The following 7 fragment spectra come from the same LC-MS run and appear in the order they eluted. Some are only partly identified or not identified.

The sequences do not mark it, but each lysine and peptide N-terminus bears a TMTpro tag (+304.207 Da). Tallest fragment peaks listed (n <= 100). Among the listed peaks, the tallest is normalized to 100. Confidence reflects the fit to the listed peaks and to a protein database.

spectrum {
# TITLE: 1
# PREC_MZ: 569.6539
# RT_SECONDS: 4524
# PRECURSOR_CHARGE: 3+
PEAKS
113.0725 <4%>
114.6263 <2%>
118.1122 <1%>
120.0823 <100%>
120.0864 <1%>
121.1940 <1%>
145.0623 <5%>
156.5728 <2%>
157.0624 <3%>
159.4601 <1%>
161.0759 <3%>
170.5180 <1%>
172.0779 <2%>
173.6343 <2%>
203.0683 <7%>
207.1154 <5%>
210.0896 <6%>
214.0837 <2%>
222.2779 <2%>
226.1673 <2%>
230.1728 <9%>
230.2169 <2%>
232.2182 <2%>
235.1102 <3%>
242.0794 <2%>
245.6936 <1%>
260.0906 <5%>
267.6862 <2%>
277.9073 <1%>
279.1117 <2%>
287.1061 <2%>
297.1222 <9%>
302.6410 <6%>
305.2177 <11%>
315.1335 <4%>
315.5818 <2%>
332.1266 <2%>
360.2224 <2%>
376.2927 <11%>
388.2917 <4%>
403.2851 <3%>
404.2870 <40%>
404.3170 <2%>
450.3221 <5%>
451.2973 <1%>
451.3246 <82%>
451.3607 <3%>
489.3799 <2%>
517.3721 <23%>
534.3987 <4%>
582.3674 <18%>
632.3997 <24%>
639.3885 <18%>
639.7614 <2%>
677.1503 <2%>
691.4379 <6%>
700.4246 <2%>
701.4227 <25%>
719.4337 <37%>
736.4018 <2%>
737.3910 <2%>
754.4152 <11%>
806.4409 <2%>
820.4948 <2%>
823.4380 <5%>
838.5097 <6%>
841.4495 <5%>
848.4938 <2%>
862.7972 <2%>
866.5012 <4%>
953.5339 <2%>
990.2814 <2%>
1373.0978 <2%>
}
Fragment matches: 451.3246 is y1 +K; 226.1673 is y1(2+); 582.3674 is y2 +M; 639.3885 is y3 +G; 754.4152 is y4 +N(+0.98); 841.4495 is y5 +S; 404.2870 is b1 +V; 517.3721 is b2 +L; 632.3997 is b3 +D; 719.4337 is b4 +S; 866.5012 is b5 +F; 953.5339 is b6 +S; 736.4018 is y4-18; 737.3910 is y4-17; 823.4380 is y5-18; 701.4227 is b4-18; 848.4938 is b5-18; 376.2927 is a1; 489.3799 is a2; 691.4379 is a4; 838.5097 is a5; 203.0683 is internal DS; 207.1154 is internal SF-28; 235.1102 is internal SF; 242.0794 is internal SN(+0.98)G-18; 260.0906 is internal SN(+0.98)G; 120.0823 is immonium F; 305.2177 is whole tag
Top hit: VLDSFSN(+0.98)GMK (confidence 90%)
Mods: deamidation on N7
Calculated monoisotopic mass: 1705.9206 Da

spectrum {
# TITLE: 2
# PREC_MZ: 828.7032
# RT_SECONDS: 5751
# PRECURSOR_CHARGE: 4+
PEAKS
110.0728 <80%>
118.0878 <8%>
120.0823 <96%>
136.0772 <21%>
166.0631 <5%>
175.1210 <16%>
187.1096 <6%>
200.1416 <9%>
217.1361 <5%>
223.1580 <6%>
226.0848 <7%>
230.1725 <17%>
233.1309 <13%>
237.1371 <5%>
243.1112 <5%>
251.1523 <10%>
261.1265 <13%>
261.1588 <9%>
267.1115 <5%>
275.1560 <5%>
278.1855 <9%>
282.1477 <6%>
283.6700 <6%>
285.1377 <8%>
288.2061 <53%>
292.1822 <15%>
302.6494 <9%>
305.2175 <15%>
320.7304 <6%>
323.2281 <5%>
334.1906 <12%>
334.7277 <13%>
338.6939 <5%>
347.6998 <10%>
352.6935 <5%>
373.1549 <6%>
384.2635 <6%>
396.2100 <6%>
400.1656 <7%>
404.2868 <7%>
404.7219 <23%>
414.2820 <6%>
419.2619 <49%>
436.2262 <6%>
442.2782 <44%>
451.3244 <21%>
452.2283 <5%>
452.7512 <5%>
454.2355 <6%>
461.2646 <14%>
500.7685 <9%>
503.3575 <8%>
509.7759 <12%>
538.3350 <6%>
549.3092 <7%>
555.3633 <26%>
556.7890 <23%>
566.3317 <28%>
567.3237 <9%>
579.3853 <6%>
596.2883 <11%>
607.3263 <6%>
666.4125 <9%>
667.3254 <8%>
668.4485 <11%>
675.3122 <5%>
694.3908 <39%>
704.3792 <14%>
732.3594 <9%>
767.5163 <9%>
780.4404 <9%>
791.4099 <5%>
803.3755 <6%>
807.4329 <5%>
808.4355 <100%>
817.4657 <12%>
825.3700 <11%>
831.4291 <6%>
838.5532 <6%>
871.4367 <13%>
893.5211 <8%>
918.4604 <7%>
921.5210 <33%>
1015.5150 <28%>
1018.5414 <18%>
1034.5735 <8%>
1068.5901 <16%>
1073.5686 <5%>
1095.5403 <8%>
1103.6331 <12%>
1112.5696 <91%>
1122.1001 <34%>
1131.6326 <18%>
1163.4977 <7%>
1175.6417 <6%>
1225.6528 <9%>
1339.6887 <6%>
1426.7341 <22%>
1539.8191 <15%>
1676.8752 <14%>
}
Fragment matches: 175.1210 is y1 +R; 288.2061 is y2 +L; 732.3594 is y6; 831.4291 is y7 +V; 918.4604 is y8 +S; 1015.5150 is y9 +P; 1112.5696 is y10 +P; 556.7890 is y10(2+); 1225.6528 is y11 +I; 1339.6887 is y12 +N; 1426.7341 is y13 +S; 1539.8191 is y14 +L; 1676.8752 is y15 +H; 1073.5686 is y20(2+); 1122.1001 is y21(2+) +P; 419.2619 is b1 +N; 566.3317 is b2 +F; 694.3908 is b3 +Q; 808.4355 is b4 +N; 921.5210 is b5 +I; 1068.5901 is b6 +F; 1095.5403 is y10-17; 549.3092 is b2-17; 791.4099 is b4-17; 538.3350 is a2; 780.4404 is a4; 893.5211 is a5; 187.1096 is internal SV; 223.1580 is internal LH-28; 243.1112 is internal QN; 251.1523 is internal LH; 282.1477 is internal PPS; 452.2283 is internal HLSN; 454.2355 is internal PPSAT; 567.3237 is internal PPSATL; 607.3263 is internal PSATLH; 110.0728 is immonium H; 120.0823 is immonium F; 305.2175 is whole tag
Top hit: NFQNIFPPSATLHLSNIPPSVAEEDLR isolated at M+1 (confidence 99%)
Mods: only the fixed ones
Calculated monoisotopic mass: 3309.7318 Da
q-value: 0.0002

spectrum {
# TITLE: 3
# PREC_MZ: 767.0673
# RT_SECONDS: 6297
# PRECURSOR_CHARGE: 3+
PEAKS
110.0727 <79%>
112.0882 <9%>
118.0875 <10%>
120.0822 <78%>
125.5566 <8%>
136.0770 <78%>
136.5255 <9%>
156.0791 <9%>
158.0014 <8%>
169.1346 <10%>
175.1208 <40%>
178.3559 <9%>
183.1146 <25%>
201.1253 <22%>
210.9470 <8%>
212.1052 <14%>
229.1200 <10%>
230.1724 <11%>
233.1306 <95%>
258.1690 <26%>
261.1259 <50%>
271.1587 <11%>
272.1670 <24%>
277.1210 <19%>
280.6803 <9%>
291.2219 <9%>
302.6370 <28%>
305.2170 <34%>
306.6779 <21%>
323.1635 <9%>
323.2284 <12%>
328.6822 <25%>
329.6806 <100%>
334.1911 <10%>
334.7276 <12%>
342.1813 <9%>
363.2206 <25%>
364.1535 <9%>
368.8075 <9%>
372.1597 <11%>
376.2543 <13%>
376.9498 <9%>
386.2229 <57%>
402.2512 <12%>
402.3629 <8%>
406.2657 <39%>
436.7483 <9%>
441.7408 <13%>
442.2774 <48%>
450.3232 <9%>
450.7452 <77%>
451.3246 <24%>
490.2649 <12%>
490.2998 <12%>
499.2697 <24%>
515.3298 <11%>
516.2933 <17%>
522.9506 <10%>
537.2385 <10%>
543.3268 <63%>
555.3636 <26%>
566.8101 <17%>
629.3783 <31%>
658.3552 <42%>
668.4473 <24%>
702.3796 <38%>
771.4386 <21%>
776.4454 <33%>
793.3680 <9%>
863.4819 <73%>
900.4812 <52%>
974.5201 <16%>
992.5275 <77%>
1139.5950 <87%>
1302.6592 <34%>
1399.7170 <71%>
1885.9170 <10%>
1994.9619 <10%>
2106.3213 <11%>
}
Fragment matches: 175.1208 is y1 +R; 402.2512 is y3 +NL; 516.2933 is y4 +N; 629.3783 is y5 +I; 776.4454 is y6 +F; 863.4819 is y7 +S; 992.5275 is y8 +E; 1139.5950 is y9 +F; 1302.6592 is y10 +Y; 1399.7170 is y11 +P; 406.2657 is b1 +T; 543.3268 is b2 +H; 272.1670 is b2(2+); 658.3552 is b3 +N(+0.98); 329.6806 is b3(2+); 771.4386 is b4 +L; 386.2229 is b4(2+); 900.4812 is b5 +E; 450.7452 is b5(2+); 499.2697 is b6(2+) +P; 306.6779 is y5-17(2+); 974.5201 is y8-18; 441.7408 is b5-18(2+); 490.2649 is b6-18(2+); 1994.9619 is b14-17; 515.3298 is a2; 201.1253 is internal N(+0.98)L-28; 229.1200 is internal N(+0.98)L; 233.1306 is internal PY-28; 261.1259 is internal PY; 277.1210 is internal FE; 342.1813 is internal INN; 364.1535 is internal FES; 537.2385 is internal EPYF; 110.0727 is immonium H; 112.0882 is immonium R-17; 120.0822 is immonium F; 136.0770 is immonium Y; 305.2170 is whole tag
Top hit: THN(+0.98)LEPYFESFINNLR (confidence 99%)
Mods: deamidation on N3
Calculated monoisotopic mass: 2298.1605 Da
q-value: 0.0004

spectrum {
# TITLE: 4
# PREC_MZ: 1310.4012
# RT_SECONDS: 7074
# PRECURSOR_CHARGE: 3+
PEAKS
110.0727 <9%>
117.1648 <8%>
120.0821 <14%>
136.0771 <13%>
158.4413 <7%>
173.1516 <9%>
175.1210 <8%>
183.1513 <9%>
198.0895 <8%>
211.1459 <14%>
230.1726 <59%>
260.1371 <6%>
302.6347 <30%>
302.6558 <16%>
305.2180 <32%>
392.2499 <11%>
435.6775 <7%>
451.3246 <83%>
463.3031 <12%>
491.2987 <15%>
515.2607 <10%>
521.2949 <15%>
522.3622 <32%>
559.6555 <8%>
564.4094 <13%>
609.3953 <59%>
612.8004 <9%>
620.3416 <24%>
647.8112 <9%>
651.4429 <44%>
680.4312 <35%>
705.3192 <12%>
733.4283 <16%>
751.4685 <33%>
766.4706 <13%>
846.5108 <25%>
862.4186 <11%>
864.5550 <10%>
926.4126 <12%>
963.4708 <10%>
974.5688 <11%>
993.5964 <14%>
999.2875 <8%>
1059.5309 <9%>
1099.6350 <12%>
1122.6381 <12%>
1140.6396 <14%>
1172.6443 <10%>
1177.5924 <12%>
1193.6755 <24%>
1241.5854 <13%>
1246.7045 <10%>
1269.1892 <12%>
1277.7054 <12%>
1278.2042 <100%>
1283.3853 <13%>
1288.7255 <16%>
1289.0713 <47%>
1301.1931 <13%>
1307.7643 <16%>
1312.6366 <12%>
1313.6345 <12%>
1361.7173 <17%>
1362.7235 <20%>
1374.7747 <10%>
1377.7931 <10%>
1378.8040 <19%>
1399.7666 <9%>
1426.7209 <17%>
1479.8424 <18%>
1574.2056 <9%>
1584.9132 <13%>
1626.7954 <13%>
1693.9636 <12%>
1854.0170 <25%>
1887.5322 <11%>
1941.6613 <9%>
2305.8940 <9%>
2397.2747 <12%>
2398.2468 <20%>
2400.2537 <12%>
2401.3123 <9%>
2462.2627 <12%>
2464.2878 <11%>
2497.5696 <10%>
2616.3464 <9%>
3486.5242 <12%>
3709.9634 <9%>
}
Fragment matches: 451.3246 is y1 +K; 564.4094 is y2 +L; 651.4429 is y3 +S; 766.4706 is y4 +D; 1099.6350 is y7 +GYI; 1374.7747 is y9 +FQ; 1584.9132 is y11 +PI; 491.2987 is b1 +W; 620.3416 is b2 +E; 733.4283 is b3 +L; 846.5108 is b4 +L; 974.5688 is b5 +Q; 1277.7054 is b19(2+); 1399.7666 is b9-64; 1269.1892 is b19-17(2+); 463.3031 is a1; 1288.7255 is parent-64(3+); 120.0821 is immonium F; 136.0771 is immonium Y; 305.2180 is whole tag; 1278.2042 is b19(2+) M+1
Top hit: WELLQQM(+15.99)N(+0.98)VGTRPINLEPIFQGYIDSLK isolated at M+1 (confidence 30%); WELLQQM(+15.99)NVGTRPIN(+0.98)LEPIFQGYIDSLK isolated at M+1 (confidence 30%); WELLQQM(+15.99)NVGTRPINLEPIFQGYIDSLK isolated at M+2 (confidence 20%); WELLQQ(+0.98)M(+15.99)NVGTRPINLEPIFQGYIDSLK isolated at M+1 (confidence 5%)

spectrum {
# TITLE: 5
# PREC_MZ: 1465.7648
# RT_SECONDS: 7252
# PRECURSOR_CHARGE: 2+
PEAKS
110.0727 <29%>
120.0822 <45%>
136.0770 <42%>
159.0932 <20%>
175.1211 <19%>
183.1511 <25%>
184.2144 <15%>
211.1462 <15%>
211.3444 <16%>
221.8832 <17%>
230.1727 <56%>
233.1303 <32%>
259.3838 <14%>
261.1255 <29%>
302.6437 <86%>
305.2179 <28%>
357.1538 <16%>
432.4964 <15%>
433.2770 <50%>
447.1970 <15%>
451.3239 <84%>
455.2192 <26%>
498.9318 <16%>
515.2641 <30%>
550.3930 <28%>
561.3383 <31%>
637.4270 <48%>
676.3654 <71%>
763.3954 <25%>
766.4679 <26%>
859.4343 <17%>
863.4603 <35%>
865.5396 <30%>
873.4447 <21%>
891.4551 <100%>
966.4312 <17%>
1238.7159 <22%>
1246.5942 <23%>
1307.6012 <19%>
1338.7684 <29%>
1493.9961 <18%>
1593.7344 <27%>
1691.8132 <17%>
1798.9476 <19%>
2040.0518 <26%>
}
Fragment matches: 451.3239 is y1 +K; 550.3930 is y2 +V; 637.4270 is y3 +S; 766.4679 is y4 +E; 865.5396 is y5 +V; 1238.7159 is y8 +LEM; 433.2770 is b1 +Q; 561.3383 is b2 +Q; 676.3654 is b3 +D; 763.3954 is b4 +S; 891.4551 is b5 +Q; 1246.5942 is b8 +PEE; 873.4447 is b5-18; 863.4603 is a5; 447.1970 is internal MVES; 455.2192 is internal PEEV; 305.2179 is whole tag
Top hit: QQDSQPEEVMDVLEMVESVK isolated at M+2 (confidence 99%)
Mods: only the fixed ones
Calculated monoisotopic mass: 2927.4753 Da
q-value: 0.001

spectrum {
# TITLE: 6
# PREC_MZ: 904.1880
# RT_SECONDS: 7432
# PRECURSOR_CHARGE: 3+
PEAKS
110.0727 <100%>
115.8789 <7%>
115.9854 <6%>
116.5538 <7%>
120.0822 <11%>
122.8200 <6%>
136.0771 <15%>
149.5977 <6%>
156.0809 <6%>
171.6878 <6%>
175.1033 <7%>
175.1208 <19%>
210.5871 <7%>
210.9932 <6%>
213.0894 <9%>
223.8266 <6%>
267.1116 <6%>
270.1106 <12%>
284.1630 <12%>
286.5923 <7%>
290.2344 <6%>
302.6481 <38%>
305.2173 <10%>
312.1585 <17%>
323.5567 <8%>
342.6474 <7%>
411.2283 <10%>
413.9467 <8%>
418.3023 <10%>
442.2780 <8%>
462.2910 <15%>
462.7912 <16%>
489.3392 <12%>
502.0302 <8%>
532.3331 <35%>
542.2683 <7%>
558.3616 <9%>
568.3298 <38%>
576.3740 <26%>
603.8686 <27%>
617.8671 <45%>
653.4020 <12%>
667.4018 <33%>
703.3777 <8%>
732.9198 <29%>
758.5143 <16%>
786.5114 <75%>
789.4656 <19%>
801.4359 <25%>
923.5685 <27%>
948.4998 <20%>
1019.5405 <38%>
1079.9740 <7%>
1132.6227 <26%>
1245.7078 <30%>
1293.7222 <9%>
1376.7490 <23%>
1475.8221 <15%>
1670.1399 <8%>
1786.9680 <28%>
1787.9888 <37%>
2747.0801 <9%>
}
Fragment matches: 175.1208 is y1 +R; 532.3331 is y4 +ILM; 801.4359 is y7 +PGD; 948.4998 is y8 +F; 1019.5405 is y9 +A; 1132.6227 is y10 +I; 1245.7078 is y11 +L; 1376.7490 is y12 +M; 1475.8221 is y13 +V; 1786.9680 is y16 +PDV; 418.3023 is b1 +L; 489.3392 is b2 +A; 576.3740 is b3 +S; 786.5114 is b5 +PI; 923.5685 is b6 +H; 462.2910 is b6(2+); 568.3298 is b8(2+) +PD; 617.8671 is b9(2+) +V; 667.4018 is b10(2+) +V; 732.9198 is b11(2+) +M; 789.4656 is b12(2+) +L; 558.3616 is b3-18; 758.5143 is a5; 213.0894 is internal PD; 270.1106 is internal PGD; 312.1585 is internal PDV; 411.2283 is internal PDVV; 542.2683 is internal PDVVM; 110.0727 is immonium H; 120.0822 is immonium F; 305.2173 is whole tag; 462.7912 is b6(2+) M+1
Top hit: LASPIHPDVVMLIAFPGDILMR isolated at M+1 (confidence 99%)
Mods: only the fixed ones
Calculated monoisotopic mass: 2708.5082 Da
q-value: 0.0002

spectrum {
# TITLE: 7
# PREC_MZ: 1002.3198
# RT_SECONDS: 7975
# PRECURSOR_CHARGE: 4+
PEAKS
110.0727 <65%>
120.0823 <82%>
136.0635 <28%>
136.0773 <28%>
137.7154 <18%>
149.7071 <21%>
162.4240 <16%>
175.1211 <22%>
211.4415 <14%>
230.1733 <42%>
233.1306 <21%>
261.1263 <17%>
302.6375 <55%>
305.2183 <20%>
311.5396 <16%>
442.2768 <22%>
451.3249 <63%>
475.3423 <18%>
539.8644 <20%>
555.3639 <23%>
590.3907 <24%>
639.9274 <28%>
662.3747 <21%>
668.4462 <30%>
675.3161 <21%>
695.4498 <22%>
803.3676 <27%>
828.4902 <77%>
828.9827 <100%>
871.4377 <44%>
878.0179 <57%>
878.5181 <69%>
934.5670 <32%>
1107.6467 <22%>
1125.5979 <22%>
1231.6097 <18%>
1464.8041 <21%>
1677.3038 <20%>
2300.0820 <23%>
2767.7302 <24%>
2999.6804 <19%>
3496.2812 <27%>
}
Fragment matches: 451.3249 is y1 +K; 695.4498 is y3 +LM; 475.3423 is b3(2+) +KVL; 539.8644 is b4(2+) +E; 590.3907 is b5(2+) +T; 639.9274 is b6(2+) +V; 828.4902 is b9(2+) +FDD; 878.0179 is b10(2+) +V; 934.5670 is b11(2+) +I; 110.0727 is immonium H; 120.0823 is immonium F; 305.2183 is whole tag; 878.5181 is b10(2+) M+1
Top hit: KVLETVFDDVIMVDVLDSGDSAHLTLMK isolated at M+3 (confidence 90%)
Mods: only the fixed ones
Calculated monoisotopic mass: 4002.1879 Da
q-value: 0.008

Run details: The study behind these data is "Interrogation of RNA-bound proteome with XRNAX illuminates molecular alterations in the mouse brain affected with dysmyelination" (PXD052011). Derived from Mus musculus. Conditions of this sample: material: whole brain. Proteolysis was carried out with trypsin. The instrument in this experiment was Q Exactive HF-X; ions were fragmented by HCD.